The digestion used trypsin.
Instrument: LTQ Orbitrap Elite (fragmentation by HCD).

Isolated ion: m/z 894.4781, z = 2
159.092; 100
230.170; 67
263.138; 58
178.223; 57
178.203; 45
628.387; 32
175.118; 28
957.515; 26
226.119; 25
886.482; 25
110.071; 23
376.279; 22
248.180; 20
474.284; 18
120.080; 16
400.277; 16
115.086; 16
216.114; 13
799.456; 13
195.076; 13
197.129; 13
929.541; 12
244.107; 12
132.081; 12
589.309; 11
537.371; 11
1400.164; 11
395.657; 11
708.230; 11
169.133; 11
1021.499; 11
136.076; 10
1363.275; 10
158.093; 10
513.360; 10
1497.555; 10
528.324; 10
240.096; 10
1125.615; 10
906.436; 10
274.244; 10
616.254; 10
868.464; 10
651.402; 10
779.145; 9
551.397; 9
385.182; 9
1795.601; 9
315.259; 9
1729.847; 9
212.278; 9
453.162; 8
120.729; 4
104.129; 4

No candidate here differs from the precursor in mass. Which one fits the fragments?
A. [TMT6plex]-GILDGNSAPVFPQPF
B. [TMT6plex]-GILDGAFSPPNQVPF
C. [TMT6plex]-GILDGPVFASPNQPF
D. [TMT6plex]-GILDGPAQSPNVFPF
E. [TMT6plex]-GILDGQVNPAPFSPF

Answer: A

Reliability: 0.99
Ions assigned: [(230.170, "whole tag"), (263.138, "y2+"), (628.387, "b4+"), (957.515, "b8+"), (886.482, "b7+"), (120.080, "imm F"), (400.277, "b2+"), (799.456, "b6+"), (513.360, "b3+"), (868.464, "b7-H2O+")]